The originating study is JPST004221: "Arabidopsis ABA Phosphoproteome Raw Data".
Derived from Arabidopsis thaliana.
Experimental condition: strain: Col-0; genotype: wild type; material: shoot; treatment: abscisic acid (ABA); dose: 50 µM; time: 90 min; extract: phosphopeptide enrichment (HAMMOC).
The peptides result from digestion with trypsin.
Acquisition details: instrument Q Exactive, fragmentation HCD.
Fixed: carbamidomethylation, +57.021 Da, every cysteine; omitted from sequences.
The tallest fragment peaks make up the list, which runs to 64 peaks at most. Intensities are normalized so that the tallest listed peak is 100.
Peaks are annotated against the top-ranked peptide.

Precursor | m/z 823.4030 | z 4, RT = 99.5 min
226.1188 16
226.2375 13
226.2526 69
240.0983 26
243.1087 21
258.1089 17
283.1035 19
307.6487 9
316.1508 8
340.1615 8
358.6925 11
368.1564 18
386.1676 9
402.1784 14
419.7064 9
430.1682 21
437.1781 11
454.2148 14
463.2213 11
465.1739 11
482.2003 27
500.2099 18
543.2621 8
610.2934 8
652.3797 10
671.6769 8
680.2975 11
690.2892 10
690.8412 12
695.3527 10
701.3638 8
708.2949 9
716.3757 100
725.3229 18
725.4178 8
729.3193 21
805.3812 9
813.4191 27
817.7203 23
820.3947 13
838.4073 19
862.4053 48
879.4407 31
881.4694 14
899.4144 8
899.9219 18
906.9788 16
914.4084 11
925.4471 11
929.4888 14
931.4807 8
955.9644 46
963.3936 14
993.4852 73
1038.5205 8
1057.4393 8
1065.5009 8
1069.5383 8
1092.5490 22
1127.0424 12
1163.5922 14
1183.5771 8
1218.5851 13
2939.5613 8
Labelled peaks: 463.2213 y4, 716.3757 y6 +PR, 358.6925 y6 2+, 879.4407 y7 +Y, 993.4852 y8 +N, 1092.5490 y9 +V, 1163.5922 y10 +A, 899.4144 y15 2+, 955.9644 y16 2+ +I, 1069.5383 y18 2+ +NI, 1127.0424 y19 2+ +D, 1183.5771 y20 2+ +I, 258.1089 b2 +EQ, 386.1676 b3 +Q, 500.2099 b4 +N, 725.3229 b6 +PQ, 838.4073 b7 +I, 925.4471 b8 +S, 1038.5205 b9 +I, 652.3797 y6-CH4SO, 862.4053 y7-NH3, 929.4888 y8-CH4SO, 906.9788 y16-H3PO4 2+, 1218.5851 y21-NH3 2+, 240.0983 b2-H2O, 368.1564 b3-H2O, 482.2003 b4-H2O, 708.2949 b6-NH3, 820.3947 b7-H2O, 226.1188 internal PQ, 243.1087 internal QN, 316.1508 internal SID, 340.1615 internal QNP
Leading candidate: EQQNPQISIDNIINKS[+79.9663]PQAVNYPRPSIM[+15.9949] 99%
Calculated monoisotopic mass: 3289.5802 Da; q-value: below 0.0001; Observed mass: 3289.583 Da